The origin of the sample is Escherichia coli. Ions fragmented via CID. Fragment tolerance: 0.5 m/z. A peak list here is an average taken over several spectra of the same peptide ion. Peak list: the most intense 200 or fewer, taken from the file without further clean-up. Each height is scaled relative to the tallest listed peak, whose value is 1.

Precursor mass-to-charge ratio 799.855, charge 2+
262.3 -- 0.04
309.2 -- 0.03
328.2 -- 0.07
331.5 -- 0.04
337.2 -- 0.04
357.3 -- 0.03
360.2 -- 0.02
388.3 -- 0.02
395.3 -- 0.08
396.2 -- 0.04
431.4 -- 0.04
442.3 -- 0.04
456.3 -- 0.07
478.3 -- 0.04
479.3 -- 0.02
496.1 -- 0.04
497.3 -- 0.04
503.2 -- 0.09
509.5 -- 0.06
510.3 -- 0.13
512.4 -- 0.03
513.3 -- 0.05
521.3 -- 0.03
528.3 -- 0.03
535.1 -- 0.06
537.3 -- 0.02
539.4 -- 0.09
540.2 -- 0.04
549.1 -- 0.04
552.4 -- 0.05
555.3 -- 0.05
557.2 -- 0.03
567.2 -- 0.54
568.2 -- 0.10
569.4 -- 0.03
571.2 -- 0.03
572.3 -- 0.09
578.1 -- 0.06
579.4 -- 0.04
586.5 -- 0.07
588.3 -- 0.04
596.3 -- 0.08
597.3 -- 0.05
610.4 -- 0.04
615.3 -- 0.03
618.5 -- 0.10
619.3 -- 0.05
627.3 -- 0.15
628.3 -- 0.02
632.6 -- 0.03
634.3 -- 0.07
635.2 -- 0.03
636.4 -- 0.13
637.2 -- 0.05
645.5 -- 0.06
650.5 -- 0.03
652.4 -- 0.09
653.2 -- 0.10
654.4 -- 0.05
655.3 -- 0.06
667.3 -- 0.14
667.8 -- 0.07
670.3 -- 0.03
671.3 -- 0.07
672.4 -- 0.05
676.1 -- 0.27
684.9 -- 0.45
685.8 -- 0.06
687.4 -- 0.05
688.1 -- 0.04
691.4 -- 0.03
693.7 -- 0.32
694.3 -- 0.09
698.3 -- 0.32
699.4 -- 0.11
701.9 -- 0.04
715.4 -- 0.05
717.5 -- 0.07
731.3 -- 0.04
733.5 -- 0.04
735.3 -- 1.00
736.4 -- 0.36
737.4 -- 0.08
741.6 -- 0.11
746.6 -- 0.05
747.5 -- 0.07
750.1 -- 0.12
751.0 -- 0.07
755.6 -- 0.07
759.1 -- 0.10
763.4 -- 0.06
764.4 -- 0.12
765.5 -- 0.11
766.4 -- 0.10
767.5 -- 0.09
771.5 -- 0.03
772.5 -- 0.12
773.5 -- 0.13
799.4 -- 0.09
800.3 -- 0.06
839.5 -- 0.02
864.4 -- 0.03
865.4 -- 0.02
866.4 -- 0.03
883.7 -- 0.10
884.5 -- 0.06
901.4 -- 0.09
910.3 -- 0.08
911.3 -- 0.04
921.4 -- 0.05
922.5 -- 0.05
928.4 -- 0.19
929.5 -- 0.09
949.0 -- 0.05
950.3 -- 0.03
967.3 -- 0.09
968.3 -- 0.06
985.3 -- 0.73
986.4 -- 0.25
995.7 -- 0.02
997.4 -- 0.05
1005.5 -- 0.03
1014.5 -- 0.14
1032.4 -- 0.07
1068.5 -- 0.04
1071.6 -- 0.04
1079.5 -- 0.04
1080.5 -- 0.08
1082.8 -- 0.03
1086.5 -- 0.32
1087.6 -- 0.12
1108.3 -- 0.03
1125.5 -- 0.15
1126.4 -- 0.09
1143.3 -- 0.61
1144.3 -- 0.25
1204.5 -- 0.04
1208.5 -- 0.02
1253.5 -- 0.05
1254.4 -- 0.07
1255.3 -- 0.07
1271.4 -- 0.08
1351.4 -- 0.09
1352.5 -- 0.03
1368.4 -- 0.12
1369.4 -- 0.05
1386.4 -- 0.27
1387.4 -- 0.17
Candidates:
- VIDQGTGETMGDM[+15.9949]TK (confident, 99%)
Modifications: oxidation on M13
Formula: C63H107N17O27S2
Theoretical neutral mass: 1597.6964 Da
Bonds covered: 11 of 14
Order not fixed by the main ion series: V1-I2, E8-T9, T14-K15
Fragment ions:
328.2: b3
395.3: y3
456.3: b4
510.3: y4
513.3: b5
567.2: y5
568.2: y5+i
572.3: y11^2
596.3: b6-H2O
636.4: y12^2
653.2: b7-H2O
671.3: b7
684.9: y13-H2O^2
693.7: y13^2
698.3: y6
699.4: y6+i
901.4: b9
910.3: y8-H2O
928.4: y8
929.5: y8+i
967.3: y9-H2O
985.3: y9
986.4: y9+i
1014.5: b10-H2O
1032.4: b10
1068.5: y10-H2O
1086.5: y10
1087.6: y10+i
1125.5: y11-H2O
1126.4: y11-H2O+i
1143.3: y11
1144.3: y11+i
1204.5: b12
1253.5: y12-H2O
1271.4: y12
1351.4: b13
1352.5: b13+i
1386.4: y13
1387.4: y13+i